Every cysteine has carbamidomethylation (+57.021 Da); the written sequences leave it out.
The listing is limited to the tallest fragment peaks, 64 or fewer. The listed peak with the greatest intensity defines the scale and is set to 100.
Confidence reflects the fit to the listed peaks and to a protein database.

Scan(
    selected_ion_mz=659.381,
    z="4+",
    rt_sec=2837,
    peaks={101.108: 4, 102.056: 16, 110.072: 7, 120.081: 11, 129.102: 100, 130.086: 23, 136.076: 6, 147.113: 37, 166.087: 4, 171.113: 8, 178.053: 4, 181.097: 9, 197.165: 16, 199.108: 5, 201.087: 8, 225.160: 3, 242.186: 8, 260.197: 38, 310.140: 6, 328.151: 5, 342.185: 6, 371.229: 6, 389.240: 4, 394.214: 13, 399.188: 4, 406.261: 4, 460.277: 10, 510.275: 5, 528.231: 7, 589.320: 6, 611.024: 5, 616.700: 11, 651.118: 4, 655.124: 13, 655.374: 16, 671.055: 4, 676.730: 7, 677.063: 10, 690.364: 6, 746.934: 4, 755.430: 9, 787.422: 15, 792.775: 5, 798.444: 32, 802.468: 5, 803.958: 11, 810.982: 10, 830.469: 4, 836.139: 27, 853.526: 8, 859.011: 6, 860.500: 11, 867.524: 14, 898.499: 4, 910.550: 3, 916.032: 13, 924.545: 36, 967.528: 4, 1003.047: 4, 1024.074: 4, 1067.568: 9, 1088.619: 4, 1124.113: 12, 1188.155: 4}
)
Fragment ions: 101.108 is a1+; 102.056 is imm E; 129.102 is y1-H2O+; 130.086 is y1-NH3+; 147.113 is y1+; 171.113 is int(IG); 181.097 is int(PT-H2O); 199.108 is int(PT); 201.087 is int(EA); 225.160 is b2-NH3+; 242.186 is b2+; 260.197 is y2+; 310.140 is int(PTE-H2O); 328.151 is int(PTE); 371.229 is b3+; 389.240 is y3+; 394.214 is y7++; 399.188 is int(PTEA); 460.277 is y4+; 528.231 is int(PTEAE); 589.320 is y5+; 616.700 is b17+++; 655.124 is p-NH3++++; 655.374 is p-NH3++++ M+1; 690.364 is y6+; 746.934 is y14-H2O++; 755.430 is y21+++; 787.422 is y7+; 798.444 is y22+++; 802.468 is b15-NH3++; 810.982 is b15++; 836.139 is y23+++; 859.011 is b16-NH3++; 867.524 is b16++; 898.499 is y17++; 916.032 is b17-NH3++; 924.545 is b17++; 1188.155 is b22++
Match: KIEARQIGEVVRALGLNPTEAEIK
Match probability: 0.99
Mods: none
Calculated mass: 2633.4864 Da
Share of listed intensity explained: 76%
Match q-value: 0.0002
Measured neutral mass: 2633.495 Da

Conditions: The sample was obtained from Macrostomum lignano. Experimental condition: strain: DV1; material: tail tissue; extract: deglycosylated. The protease here was Lys-N. Acquired on Q Exactive with HCD.